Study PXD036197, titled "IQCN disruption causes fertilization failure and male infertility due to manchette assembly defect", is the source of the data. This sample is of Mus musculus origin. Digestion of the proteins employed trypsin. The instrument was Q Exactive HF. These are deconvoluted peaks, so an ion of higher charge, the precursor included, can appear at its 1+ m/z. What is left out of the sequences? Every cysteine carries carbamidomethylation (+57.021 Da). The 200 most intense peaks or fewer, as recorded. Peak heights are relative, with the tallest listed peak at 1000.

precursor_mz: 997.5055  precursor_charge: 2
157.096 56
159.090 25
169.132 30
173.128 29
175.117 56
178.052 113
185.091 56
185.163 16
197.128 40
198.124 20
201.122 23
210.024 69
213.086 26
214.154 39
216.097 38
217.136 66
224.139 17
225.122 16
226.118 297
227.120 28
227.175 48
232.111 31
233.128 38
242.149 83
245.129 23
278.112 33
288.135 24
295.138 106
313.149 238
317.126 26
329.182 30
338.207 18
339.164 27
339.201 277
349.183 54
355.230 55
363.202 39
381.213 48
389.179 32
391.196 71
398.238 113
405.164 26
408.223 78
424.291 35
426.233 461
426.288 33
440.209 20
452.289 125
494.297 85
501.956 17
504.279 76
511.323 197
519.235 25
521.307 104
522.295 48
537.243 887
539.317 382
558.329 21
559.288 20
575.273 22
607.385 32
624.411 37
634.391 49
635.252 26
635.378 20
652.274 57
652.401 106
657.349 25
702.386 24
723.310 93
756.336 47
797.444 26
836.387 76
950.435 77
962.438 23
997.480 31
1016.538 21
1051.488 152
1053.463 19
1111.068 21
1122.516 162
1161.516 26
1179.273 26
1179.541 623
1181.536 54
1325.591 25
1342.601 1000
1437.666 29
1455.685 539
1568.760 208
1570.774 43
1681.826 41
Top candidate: SPQLLIYGATNLADGMSSR
Estimated probability: 99%
Mods: none; Elemental formula: C85H140N24O29S; Monoisotopic mass: 1992.9939 Da; Mass error: +1.3 ppm; Explained intensity: 81%; Bonds covered: 15 of 18; From protein: Immunoglobulin kappa chain variable 12-89 (Igkv12-89, A0A0G2JGW8); Residues: 60-78; Species: Mus musculus; Precursor neutral mass: 1992.996 Da
Peak identities:
  1342.601 y13
  537.243 y5
  1179.541 y12
  1455.685 y14
  426.233 b4
  539.317 b5
  226.118 int(PQ)
  339.201 int(PQL)
  313.149 b3
  1568.760 y15
  511.323 a5
  1122.516 y11
  1051.488 y10
  452.289 int(PQLL)
  398.238 a4
  295.138 b3-H2O
  652.401 b6
  521.307 b5-H2O
  723.310 y7
  242.149 int(QL)
  408.223 b4-H2O
  950.435 y9
  836.387 y8
  652.274 y6
  185.091 b2
  157.096 a2
  175.117 y1
  355.230 int(QLL)
  349.183 y3
  634.391 b6-H2O
  522.295 b5-NH3
  227.175 int(LL)
  214.154 int(QL-CO)
  216.097 int(TN)
  329.182 int(TNL)
  1437.666 y14-H2O
  227.120 int(PQ) M+1
  797.444 b7-H2O
  1161.516 y12-H2O
  519.235 y5-H2O
  635.378 b6-NH3
  198.124 int(PQ-CO)